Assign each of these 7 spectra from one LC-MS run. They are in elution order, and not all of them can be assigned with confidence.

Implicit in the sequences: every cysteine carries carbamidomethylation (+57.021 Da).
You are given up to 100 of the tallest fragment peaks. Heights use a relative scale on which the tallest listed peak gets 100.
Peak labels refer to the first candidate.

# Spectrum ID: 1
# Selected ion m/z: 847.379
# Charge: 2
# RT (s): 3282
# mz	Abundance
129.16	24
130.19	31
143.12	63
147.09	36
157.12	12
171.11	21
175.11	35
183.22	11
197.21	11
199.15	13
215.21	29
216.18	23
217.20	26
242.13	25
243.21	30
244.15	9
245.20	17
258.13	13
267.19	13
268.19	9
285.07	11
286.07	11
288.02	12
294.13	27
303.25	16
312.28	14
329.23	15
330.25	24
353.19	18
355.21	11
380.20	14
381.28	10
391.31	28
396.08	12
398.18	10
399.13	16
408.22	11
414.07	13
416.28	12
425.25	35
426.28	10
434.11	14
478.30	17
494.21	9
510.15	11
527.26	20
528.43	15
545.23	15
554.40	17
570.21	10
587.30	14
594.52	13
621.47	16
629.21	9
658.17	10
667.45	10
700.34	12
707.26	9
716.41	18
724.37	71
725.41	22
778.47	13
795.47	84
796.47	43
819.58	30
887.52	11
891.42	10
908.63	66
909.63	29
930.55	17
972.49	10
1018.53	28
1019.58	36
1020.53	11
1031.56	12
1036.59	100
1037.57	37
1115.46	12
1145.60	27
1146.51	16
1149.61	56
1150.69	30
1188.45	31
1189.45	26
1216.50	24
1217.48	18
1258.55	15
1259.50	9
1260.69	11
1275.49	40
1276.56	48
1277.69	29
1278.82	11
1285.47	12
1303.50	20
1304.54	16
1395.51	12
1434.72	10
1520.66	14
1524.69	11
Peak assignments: 143.12 a2; 1276.56 y11; 147.09 y1; 1277.69 y11 13C; 391.31 y3; 294.13 y2; 1145.60 y10; 1216.50 b11; 129.16 y1-H2O; 171.11 b2; 1303.50 b12; 716.41 y6; 1217.48 b11 13C; 930.55 y8; 478.30 y4; 1304.54 b12 13C; 1146.51 y10 13C; 1258.55 y11-H2O; 258.13 b3; 1285.47 b12-H2O; 1031.56 y9; 629.21 y5; 1259.50 y11-H2O 13C
Peptide call: GISCMNTTLSESPFK + a sodium ion in place of a proton (+21.982 Da) (site open) - 0.90
Protein match: Inorganic pyrophosphatase (PPA1, Q15181)

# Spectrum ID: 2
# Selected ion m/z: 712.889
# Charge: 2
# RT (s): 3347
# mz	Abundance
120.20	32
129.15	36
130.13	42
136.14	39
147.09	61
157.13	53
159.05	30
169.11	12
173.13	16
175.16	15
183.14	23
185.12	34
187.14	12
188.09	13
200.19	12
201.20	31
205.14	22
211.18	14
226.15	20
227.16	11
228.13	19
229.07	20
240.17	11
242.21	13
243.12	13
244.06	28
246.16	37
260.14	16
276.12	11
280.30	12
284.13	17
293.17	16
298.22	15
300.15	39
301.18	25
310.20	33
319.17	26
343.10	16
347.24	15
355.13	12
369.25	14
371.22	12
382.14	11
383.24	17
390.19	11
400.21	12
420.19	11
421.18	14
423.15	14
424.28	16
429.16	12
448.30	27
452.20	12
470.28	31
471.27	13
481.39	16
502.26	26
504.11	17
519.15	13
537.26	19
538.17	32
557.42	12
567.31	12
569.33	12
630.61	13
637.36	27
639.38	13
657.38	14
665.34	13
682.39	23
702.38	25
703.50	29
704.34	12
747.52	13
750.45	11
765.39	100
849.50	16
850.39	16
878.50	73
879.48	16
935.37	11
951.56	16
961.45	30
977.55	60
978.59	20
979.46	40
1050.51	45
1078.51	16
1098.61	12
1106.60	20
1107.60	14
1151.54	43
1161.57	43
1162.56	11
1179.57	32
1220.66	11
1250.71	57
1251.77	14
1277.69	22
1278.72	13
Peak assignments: no ion series assigned
Peptide call: unassigned

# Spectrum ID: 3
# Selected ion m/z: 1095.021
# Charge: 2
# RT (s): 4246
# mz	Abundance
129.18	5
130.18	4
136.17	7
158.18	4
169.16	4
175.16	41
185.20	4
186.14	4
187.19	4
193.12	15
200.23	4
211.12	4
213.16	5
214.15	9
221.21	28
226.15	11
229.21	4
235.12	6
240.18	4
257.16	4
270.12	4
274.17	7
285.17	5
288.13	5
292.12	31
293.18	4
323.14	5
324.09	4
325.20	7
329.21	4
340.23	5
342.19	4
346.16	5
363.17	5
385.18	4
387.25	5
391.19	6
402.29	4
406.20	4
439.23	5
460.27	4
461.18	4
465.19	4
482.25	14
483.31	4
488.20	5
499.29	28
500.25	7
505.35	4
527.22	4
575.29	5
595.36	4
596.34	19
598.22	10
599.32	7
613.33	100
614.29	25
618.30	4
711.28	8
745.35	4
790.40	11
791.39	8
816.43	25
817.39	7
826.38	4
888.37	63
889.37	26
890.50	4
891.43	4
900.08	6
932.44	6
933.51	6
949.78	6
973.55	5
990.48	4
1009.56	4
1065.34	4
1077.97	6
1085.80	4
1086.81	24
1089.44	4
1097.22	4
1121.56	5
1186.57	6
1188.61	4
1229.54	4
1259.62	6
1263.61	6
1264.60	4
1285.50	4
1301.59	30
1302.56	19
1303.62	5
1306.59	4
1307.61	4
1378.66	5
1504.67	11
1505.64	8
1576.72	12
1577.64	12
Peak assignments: 613.33 y5; 888.37 b8; 175.16 y1; 292.12 b3; 1301.59 y11; 499.29 y4; 221.21 b2; 889.37 b8 13C; 614.29 y5 13C; 596.34 y5-NH3; 1302.56 y11 13C; 193.12 a2; 482.25 y4-NH3; 1576.72 b14; 1577.64 b14 13C; 136.17 Imm-Y; 500.25 y4 13C; 391.19 b4; 932.44 y8; 488.20 b5-NH3; 363.17 a4; 1229.54 a11; 595.36 y5-H2O; 483.31 y4-NH3 13C; 1188.61 y10; 257.16 y2-NH3; 402.29 y3; 505.35 b5; 385.18 y3-NH3; 158.18 y1-NH3
Peptide call: GYAVNVFDIQQGFDNPQVR with a sodium ion in place of a proton (+21.982 Da); the site is not settled - 0.90
Protein match: Sterol-4-alpha-carboxylate 3-dehydrogenase, decarboxylating (NSDHL, Q15738)

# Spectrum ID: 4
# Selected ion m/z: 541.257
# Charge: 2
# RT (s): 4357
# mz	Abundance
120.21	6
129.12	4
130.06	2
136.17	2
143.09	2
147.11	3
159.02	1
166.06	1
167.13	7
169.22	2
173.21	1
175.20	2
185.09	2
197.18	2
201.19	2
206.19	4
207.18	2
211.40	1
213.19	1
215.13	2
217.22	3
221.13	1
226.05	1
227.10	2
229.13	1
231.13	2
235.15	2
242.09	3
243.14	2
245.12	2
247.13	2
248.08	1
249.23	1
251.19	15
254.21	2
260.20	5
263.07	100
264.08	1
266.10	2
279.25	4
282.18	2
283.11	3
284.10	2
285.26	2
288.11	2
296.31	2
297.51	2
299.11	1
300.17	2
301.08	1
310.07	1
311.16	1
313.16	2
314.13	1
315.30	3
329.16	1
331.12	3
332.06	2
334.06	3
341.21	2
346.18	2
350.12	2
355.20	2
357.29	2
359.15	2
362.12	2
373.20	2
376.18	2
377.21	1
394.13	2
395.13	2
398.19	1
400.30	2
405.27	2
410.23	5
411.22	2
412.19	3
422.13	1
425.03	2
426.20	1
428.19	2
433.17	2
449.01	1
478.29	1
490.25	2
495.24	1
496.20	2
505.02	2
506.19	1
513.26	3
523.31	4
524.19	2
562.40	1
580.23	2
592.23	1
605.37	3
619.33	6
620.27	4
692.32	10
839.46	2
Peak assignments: 263.07 y2 or b2; 619.33 b5; 334.06 y3; 373.20 b3-H2O
Peptide call: MMKDLEALM - 0.50 or DM[+15.9949]LTDEITK - 0.10

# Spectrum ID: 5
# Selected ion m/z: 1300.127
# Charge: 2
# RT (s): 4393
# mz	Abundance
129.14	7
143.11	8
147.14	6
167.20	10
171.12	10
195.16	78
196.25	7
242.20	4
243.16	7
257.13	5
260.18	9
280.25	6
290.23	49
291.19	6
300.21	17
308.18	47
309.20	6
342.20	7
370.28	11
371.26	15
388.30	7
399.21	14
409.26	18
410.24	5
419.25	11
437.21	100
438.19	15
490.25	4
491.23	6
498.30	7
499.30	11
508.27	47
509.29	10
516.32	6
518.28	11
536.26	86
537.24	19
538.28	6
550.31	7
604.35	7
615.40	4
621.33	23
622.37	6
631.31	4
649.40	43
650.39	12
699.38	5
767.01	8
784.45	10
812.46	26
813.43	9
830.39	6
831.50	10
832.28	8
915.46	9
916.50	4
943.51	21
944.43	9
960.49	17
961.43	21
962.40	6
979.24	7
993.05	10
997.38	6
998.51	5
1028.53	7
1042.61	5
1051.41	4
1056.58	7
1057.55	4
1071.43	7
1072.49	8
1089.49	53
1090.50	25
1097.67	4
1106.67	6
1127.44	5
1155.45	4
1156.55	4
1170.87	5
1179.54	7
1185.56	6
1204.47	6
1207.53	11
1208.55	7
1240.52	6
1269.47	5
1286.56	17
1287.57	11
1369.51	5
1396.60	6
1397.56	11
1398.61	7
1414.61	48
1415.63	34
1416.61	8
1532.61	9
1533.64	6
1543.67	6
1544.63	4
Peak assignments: 437.21 b4; 536.26 b5; 195.16 b2; 1089.49 y8; 290.23 b3-H2O; 1414.61 y11; 508.27 a5; 308.18 b3; 649.40 b6; 1415.63 y11 13C; 812.46 b7; 1090.50 y8 13C; 621.33 a6; 943.51 b8; 537.24 b5 13C; 409.26 a4; 438.19 b4 13C; 371.26 y3-NH3; 650.39 b6 13C; 1397.56 y11-NH3; 370.28 y3-H2O; 499.30 y4-NH3; 419.25 b4-H2O; 518.28 b5-H2O; 831.50 b14 2+; 167.20 a2; 784.45 a7; 993.05 b16 2+; 944.43 b8 13C; 260.18 y2; 813.43 b7 13C; 915.46 a8; 1072.49 y8-NH3; 1056.58 b9; 129.14 y1-H2O; 1071.43 y8-H2O; 498.30 y4-H2O; 1398.61 y11-NH3 13C; 243.16 y2-NH3; 1028.53 a9; 388.30 y3; 147.14 y1; 280.25 a3; 516.32 y4; 1543.67 y12; 1396.60 y11-H2O; 1204.47 y9; 1185.56 b10; 1544.63 y12 13C; 242.20 y2-H2O; 615.40 y5; 1057.55 b9 13C; 631.31 b6-H2O
Peptide call: HGLEVIYMIEPIDEYCVQQLK, carrying a sodium ion in place of a proton (+21.982 Da) at an undetermined site - 0.90
Protein match: Heat shock protein HSP 90-alpha (HSP90AA1, P07900)

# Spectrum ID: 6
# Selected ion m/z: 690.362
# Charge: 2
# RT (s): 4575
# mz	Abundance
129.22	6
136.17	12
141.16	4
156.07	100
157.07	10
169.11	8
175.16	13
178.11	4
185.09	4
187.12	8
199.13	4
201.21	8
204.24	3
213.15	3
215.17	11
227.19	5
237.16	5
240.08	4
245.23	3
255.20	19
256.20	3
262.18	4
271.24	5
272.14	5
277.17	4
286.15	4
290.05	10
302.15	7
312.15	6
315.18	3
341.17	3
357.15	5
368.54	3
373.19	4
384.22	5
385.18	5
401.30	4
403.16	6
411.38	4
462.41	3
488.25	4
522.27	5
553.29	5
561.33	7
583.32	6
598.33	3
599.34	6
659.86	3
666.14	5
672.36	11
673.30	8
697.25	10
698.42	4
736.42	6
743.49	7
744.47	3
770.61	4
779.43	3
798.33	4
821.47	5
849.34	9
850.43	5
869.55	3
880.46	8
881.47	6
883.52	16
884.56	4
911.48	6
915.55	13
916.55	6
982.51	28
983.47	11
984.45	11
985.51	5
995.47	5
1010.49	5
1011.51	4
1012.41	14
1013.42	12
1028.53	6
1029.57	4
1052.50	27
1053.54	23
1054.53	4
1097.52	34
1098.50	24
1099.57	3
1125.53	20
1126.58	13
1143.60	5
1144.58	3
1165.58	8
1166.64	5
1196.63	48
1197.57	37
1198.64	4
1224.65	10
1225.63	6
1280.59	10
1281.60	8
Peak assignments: 156.07 y1; 1196.63 a11; 1097.52 a10; 1052.50 y9; 1053.54 y9 13C; 1125.53 b10; 255.20 y2; 1012.41 b9; 1126.58 b10 13C; 136.17 Imm-Y; 215.17 b2; 1224.65 b11; 1280.59 y11; 849.34 b8; 1165.58 y10; 187.12 a2; 1281.60 y11 13C; 583.32 y10 2+; 736.42 b7; 1225.63 b11 13C; 522.27 b5; 1166.64 y10 13C; 850.43 b8 13C; 237.16 y2-H2O; 995.47 y8; 385.18 b4; 357.15 a4
Peptide call: VDIGDTIIYLVH and a sodium ion in place of a proton (+21.982 Da), position not fixed by the fragments - 0.90
Protein match: Leucine--tRNA ligase, cytoplasmic (LARS1, Q9P2J5)

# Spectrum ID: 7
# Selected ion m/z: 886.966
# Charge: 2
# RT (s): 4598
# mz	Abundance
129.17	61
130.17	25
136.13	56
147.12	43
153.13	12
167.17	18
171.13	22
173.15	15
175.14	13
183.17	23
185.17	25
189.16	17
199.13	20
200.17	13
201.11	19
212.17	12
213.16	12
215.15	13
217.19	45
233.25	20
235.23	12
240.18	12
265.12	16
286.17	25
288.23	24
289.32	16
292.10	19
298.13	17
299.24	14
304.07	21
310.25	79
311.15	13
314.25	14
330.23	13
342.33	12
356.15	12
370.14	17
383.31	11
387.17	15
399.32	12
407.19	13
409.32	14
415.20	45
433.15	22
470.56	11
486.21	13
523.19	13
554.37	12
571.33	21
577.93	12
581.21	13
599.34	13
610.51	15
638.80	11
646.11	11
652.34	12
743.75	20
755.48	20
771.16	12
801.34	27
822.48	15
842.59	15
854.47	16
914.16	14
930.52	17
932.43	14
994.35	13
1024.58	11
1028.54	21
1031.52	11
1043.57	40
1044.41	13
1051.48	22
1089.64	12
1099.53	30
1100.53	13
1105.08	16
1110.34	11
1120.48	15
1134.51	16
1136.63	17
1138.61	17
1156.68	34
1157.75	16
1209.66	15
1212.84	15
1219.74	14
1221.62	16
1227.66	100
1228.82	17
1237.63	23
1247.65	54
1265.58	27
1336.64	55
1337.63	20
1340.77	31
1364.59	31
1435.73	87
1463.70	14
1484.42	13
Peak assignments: 1227.66 y11; 310.25 y2; 129.17 y1-H2O; 136.13 Imm-Y; 1247.65 b12-H2O; 415.20 b4-H2O; 217.19 b2; 147.12 y1; 1043.57 y9; 1156.68 y10; 1340.77 y12; 1364.59 b13; 1265.58 b12; 286.17 b3-H2O; 1237.63 a12; 433.15 b4; 1051.48 b10; 304.07 b3; 199.13 b2-H2O; 930.52 y8; 189.16 a2; 1138.61 y10-H2O; 1228.82 y11 13C; 1157.75 y10 13C; 1209.66 y11-H2O; 409.32 y3; 1463.70 b14; 599.34 b6-H2O; 1044.41 y9 13C
Peptide call: TDSEIALLEGLTVVYK with a sodium ion in place of a proton (+21.982 Da); the site is not settled - 0.90
Protein match: Coatomer subunit zeta-1 (COPZ1, P61923)

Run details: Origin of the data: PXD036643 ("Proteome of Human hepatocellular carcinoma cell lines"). Source species: Homo sapiens. Conditions of this sample: run type: fraction series; strain: HCCLM3; material: cultured cells; health: hepatocellular carcinoma; medium: DMEM with 10% fetal bovine serum; extract: whole-cell lysate tryptic peptides, high-pH reversed-phase fractionated; fraction: 5. Cleaved with trypsin. Peptides were fragmented with HCD and the spectra were recorded on Q Exactive HF. Fragment tolerance: 0.5 m/z.